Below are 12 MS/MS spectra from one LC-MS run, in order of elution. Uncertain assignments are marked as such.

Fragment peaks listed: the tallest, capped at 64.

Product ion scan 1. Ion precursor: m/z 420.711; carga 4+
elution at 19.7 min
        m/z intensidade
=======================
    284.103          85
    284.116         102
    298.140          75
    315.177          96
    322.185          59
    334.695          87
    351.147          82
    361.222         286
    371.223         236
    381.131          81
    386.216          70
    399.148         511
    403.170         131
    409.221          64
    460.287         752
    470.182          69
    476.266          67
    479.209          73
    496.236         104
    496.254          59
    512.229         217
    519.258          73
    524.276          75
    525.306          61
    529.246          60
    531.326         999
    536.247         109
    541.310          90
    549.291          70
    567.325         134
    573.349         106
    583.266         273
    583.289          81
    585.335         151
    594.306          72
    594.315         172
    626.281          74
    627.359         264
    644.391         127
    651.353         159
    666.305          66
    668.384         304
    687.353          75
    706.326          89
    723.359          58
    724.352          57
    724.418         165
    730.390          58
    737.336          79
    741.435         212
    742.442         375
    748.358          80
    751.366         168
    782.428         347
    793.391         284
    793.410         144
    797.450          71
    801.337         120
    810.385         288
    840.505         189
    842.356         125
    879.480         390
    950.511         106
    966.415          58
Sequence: SC[Propionamide]HLAM[Oxidation]APNHAVVSR (confidence 0.99)
Theoretical neutral mass: 1678.8032 Da
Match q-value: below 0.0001
Residues the ladder does not order: S1-H3, V13-R15
Fragment matches:
- y5+, 531.326
- y4+, 460.287
- b3+, 399.148
- y8+, 879.480
- y7+, 782.428
- y6+, 668.384
- y3+, 361.222
- b5+, 583.266
- b4+, 512.229
- y6-NH3+, 651.353
- b7+, 801.337
- y9+, 950.511
- internal-C[Propionamide]HLA, 496.236
- y6++, 334.695
- b3-H2O+, 381.131
- b7-CH4SO+, 737.336
- b6-CH4SO+, 666.305

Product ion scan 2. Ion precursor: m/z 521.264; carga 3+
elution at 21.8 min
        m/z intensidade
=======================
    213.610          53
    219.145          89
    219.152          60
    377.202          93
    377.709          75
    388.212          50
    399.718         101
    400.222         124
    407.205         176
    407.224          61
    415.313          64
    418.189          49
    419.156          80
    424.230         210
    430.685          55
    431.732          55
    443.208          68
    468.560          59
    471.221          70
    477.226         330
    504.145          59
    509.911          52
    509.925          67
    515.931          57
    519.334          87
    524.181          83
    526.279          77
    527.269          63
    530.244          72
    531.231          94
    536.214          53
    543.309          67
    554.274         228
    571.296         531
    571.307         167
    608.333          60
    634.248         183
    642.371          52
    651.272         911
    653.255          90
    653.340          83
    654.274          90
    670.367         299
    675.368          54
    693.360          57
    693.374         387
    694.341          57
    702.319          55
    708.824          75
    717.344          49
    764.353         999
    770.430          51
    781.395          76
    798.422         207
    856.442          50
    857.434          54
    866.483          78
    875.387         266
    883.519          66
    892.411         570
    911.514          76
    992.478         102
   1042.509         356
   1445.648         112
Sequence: KGTHFVQLC[Propionamide]C[Propionamide]QR (confidence 0.99)
Theoretical neutral mass: 1560.7653 Da
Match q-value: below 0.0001
Residues the ladder does not order: G2-H4, C10-Q11
Fragment matches:
- y5+, 764.353
- y4+, 651.272
- y6+, 892.411
- b5+, 571.296
- y3+, 477.226
- b6+, 670.367
- y6-NH3+, 875.387
- b5-NH3+, 554.274
- b4+, 424.230
- b7+, 798.422
- y4-NH3+, 634.248
- b4-NH3+, 407.205
- b7++, 399.718
- b6-NH3+, 653.340
- b7-NH3+, 781.395
- b8+, 911.514
- y11-NH3++, 708.824
- a8+, 883.519
- b11++, 694.341
- a6+, 642.371
- a7+, 770.430
- y11++, 717.344

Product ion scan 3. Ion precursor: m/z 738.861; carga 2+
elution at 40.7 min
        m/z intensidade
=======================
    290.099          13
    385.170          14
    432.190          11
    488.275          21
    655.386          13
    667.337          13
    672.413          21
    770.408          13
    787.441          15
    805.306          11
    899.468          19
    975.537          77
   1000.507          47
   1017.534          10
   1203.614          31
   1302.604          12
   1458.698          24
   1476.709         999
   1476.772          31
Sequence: SGEWTEDEVLRR (confidence 0.90)
Theoretical neutral mass: 1475.7005 Da
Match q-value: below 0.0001
Residues the ladder does not order: S1-E3, T5-E6, E8-R11
Fragment matches:
- parent+, 1476.709
- y8-NH3+, 1000.507
- y9+, 1203.614
- y5+, 672.413
- y7-NH3+, 899.468
- y6+, 787.441
- y6-NH3+, 770.408
- y5-NH3+, 655.386
- b11+, 1302.604
- b7+, 805.306
- y8+, 1017.534

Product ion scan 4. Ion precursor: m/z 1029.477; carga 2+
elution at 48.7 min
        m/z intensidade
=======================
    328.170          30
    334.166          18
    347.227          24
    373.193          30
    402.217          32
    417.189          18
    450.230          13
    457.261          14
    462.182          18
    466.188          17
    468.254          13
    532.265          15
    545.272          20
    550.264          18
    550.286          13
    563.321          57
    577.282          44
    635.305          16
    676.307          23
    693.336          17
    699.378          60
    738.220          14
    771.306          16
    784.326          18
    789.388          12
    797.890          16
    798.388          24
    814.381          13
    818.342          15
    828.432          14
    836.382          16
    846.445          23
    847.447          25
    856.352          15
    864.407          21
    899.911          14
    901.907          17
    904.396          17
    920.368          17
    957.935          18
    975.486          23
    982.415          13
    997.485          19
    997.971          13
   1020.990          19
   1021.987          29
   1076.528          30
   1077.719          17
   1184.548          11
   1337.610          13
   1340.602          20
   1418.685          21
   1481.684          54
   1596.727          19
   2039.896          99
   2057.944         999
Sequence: FGQMLGSNM[Oxidation]TEFHSQISK (confidence 0.90)
Theoretical neutral mass: 2056.9346 Da
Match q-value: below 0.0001
Residues the ladder does not order: F1-M4, G6-S7, N8-M9, H13-Q15, I16-K18
Fragment matches:
- parent+, 2057.944
- y6+, 699.378
- y13+, 1481.684
- b5+, 577.282
- y9+, 1076.528
- y7+ 13C, 847.447
- y3+, 347.227
- y14++ 13C, 798.388
- y7+, 846.445
- y8+, 975.486
- b16-NH3++, 904.396
- y14++, 797.890
- b8-NH3+, 818.342
- b15++, 856.352
- y7-H2O+, 828.432
- b9+, 982.415
- y11+, 1337.610

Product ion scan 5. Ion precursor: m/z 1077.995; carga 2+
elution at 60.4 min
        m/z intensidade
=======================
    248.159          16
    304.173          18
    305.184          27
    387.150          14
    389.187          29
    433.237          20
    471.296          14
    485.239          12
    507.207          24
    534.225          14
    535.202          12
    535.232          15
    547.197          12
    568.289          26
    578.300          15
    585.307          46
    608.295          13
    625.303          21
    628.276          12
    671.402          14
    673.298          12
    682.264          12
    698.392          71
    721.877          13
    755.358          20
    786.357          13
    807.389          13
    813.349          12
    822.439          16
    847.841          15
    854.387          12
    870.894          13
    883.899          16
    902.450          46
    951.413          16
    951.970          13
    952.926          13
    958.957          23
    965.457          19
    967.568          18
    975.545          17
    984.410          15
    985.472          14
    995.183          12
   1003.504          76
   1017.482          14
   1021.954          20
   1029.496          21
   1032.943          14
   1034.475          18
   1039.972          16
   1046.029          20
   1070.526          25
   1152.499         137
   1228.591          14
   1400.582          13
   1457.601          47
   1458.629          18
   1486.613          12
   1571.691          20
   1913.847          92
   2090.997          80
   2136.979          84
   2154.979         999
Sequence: LQM[Oxidation]PVLGM[Oxidation]TPADDFC[Propionamide]QGTK (confidence 0.99)
Theoretical neutral mass: 2153.9795 Da
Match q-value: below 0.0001
Residues the ladder does not order: L1-Q2, P4-V5, P10-A11, D12-C15, T18-K19
Fragment matches:
- parent+, 2154.979
- y10+, 1152.499
- y17+, 1913.847
- b9+, 1003.504
- b6+, 698.392
- y13+, 1457.601
- b8+, 902.450
- b5+, 585.307
- b3+, 389.187
- y3+, 305.184
- b5-NH3+, 568.289
- y4+, 433.237
- y16++, 883.899
- y2+, 248.159
- y8+, 984.410
- b9-H2O+, 985.472
- y12+, 1400.582

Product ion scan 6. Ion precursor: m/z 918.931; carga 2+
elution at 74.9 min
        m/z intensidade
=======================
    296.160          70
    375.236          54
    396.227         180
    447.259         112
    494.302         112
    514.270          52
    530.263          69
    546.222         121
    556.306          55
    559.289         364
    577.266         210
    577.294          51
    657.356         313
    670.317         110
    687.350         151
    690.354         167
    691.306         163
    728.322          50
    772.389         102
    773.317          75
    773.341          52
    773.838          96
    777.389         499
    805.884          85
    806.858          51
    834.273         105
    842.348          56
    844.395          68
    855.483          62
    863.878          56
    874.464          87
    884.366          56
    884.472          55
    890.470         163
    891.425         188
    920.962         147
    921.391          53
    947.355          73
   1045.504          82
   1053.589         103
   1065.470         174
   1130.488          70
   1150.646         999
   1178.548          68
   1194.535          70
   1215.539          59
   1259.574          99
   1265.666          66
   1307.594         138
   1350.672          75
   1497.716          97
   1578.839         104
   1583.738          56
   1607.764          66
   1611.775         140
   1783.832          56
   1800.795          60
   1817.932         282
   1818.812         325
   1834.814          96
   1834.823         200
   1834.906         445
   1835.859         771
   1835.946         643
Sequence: LLC[Propionamide]EELC[Propionamide]SLNPMSDK (confidence 0.90)
Theoretical neutral mass: 1835.8467 Da
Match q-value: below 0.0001
Residues the ladder does not order: L1-E4, S8-L9, P11-K15
Fragment matches:
- y5+, 577.266
- y8+, 891.425
- y9+, 1065.470
- y6+, 691.306
- y11+, 1307.594
- b6+, 772.389
- b4+, 530.263
- y10+, 1178.548

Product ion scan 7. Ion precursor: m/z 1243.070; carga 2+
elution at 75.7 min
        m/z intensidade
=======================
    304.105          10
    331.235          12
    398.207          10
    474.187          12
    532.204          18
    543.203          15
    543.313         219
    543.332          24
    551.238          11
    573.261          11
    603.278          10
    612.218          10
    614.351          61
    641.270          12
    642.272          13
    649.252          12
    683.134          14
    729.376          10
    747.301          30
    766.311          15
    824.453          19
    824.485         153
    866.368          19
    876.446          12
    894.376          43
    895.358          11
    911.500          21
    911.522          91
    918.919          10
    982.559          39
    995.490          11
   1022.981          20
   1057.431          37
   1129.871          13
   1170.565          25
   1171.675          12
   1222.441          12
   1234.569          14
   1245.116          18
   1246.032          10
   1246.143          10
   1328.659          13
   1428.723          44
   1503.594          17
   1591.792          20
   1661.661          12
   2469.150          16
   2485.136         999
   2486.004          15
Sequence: AGSEEC[Propionamide]VFYTDETASPLAPDLAK (confidence 0.90)
Theoretical neutral mass: 2484.1366 Da
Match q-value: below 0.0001
Residues the ladder does not order: A1-E5, C6-V7, T10-T13, P16-L17, P19-D20, L21-K23
Fragment matches:
- parent+, 2485.136
- y5+, 543.313
- y8+, 824.485
- y9+, 911.522
- y6+, 614.351
- y14+, 1428.723
- b8+, 894.376
- y10+, 982.559
- b9+, 1057.431
- b7+, 747.301
- y15+, 1591.792
- a8+, 866.368
- b13+, 1503.594
- parent-NH3++, 1234.569
- b5+, 474.187
- y3+, 331.235
- b15+, 1661.661

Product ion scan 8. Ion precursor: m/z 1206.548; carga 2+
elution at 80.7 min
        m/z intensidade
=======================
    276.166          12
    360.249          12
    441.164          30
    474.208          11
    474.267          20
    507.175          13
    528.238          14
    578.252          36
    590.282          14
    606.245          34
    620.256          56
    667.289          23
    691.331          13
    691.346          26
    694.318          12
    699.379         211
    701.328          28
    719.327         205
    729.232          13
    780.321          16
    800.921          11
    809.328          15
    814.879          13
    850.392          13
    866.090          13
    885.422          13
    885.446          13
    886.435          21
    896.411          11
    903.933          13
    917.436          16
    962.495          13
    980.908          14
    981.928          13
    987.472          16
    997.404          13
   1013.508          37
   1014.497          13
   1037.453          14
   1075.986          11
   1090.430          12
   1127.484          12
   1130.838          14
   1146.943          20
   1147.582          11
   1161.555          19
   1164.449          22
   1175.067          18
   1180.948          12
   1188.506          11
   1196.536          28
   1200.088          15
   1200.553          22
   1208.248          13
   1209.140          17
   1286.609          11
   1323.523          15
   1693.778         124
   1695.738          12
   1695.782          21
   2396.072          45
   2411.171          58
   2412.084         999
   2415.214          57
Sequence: EDVDFLPYM[Oxidation]SWQGEPQEAVR (confidence 0.90)
Theoretical neutral mass: 2411.0740 Da
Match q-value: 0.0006
Residues the ladder does not order: E1-F5, P7-M9, S10-W11, G13-E14, P15-Q16, E17-R20
Fragment matches:
- parent+, 2412.084
- y6+, 699.379
- b6+, 719.327
- y14+, 1693.778
- y9+, 1013.508
- a5+, 578.252
- b5+, 606.245
- b4-H2O+, 441.164
- b6-H2O+, 701.328
- y4+, 474.267
- internal-PYM[Oxidation]SWQ, 809.328
- a6+, 691.331
- y8+, 885.446
- y15++, 903.933
- y11+, 1286.609
- y18-NH3++, 1075.986

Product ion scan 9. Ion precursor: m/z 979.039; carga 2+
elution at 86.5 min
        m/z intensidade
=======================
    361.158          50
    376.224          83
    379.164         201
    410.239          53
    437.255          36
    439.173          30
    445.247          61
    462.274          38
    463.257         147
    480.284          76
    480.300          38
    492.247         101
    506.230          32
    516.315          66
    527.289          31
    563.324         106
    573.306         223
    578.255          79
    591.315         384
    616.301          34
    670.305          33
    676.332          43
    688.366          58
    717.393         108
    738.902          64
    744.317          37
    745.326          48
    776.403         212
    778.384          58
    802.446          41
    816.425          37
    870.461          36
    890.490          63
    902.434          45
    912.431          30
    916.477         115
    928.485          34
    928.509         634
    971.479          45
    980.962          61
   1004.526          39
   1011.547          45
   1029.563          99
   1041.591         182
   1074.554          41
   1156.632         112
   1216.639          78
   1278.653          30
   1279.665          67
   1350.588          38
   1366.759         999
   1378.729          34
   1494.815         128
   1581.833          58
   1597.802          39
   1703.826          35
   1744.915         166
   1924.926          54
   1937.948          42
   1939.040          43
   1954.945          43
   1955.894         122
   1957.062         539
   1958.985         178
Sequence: LVYSQPLDLPESVEVIR (confidence 0.99)
Theoretical neutral mass: 1956.0568 Da
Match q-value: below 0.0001
Residues the ladder does not order: L1-V2, P10-V13, E14-R17
Fragment matches:
- y12+, 1366.759
- y8+, 928.509
- parent+, 1957.062
- b5+, 591.315
- b5-H2O+, 573.306
- internal-YSQ, 379.164
- y9+, 1041.591
- y15+, 1744.915
- b4+, 463.257
- y13+, 1494.815
- b8+, 916.477
- y10+, 1156.632
- b9+, 1029.563
- b3+, 376.224
- y4+, 516.315
- y13-H2O++, 738.902
- b4-H2O+, 445.247
- b6+, 688.366
- y14+, 1581.833
- b9-H2O+, 1011.547

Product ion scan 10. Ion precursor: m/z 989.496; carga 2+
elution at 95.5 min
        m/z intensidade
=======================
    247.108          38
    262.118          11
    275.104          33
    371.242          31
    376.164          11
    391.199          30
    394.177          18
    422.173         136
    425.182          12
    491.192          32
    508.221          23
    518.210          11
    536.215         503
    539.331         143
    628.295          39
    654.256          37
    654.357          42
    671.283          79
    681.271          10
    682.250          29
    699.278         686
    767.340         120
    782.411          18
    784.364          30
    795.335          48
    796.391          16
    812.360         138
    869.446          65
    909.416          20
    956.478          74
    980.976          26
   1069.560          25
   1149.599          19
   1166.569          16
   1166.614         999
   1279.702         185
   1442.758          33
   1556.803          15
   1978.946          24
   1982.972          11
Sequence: [Acetyl]-M[Oxidation]HDSGLLNITKVSFSDR (confidence 0.60)
Fragment matches:
- y10+, 1166.614
- b6+, 699.278
- y11+, 1279.702
- b7+, 812.360
- a6+, 671.283
- a7+, 784.364
- parent-NH3++, 980.976
- y10-NH3+, 1149.599
- b6-H2O+, 681.271

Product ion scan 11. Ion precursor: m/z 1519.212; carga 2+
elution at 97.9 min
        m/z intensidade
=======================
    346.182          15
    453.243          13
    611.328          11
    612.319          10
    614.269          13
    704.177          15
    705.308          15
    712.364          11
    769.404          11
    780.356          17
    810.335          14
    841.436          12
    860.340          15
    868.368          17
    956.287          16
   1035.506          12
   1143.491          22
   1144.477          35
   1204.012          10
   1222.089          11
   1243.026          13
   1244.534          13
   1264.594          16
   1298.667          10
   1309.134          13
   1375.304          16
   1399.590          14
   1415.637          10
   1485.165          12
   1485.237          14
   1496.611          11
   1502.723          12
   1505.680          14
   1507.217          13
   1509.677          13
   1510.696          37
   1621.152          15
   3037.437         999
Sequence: TNPANIEGNAETAQVLGLTPWMDYEFR (confidence 0.60)
Fragment matches:
- parent+, 3037.437
- b15+, 1510.696
- y8+, 1143.491
- b8-NH3+, 780.356
- y9+, 1244.534

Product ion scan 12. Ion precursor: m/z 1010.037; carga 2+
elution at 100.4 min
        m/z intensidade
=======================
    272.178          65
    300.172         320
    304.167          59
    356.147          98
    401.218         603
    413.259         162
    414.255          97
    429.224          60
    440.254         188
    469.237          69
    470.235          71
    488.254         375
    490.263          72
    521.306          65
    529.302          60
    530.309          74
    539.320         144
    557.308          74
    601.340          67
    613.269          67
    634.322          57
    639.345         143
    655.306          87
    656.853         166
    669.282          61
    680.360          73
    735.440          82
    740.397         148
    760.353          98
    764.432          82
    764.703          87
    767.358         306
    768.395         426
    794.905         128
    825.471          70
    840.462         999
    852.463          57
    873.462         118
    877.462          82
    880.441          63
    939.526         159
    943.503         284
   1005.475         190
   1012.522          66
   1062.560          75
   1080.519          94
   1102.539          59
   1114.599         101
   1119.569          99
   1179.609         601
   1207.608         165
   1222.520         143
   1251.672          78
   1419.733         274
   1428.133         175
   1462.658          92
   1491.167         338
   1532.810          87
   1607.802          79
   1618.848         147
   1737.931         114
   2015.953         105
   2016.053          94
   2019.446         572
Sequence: IWIPEEPSQVPAALSPVW (confidence 0.99)
Theoretical neutral mass: 2018.0513 Da
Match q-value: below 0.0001
Residues the ladder does not order: I1-W2, P4-E5, P7-Q9, P11-A13, V17-W18
Fragment matches:
- y8+, 840.462
- y3+, 401.218
- b10+, 1179.609
- b6+, 768.395
- y4+, 488.254
- b2+, 300.172
- internal-PAALS, 440.254
- b3+, 413.259
- y9+, 939.526
- a6+, 740.397
- b15+, 1618.848
- b5+, 639.345
- internal-PEE, 356.147
- y12+, 1251.672
- y4-H2O+, 470.235
- y5+, 601.340
- a2+, 272.178
- y2+, 304.167

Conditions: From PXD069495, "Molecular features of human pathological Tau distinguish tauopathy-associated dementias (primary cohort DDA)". The sample was prepared from Homo sapiens. The sample: material: cerebral cortex; clinical group: Alzheimer disease; extract: sarkosyl-insoluble fraction. The digestion used trypsin. Tandem mass spectra were obtained on timsTOF Pro.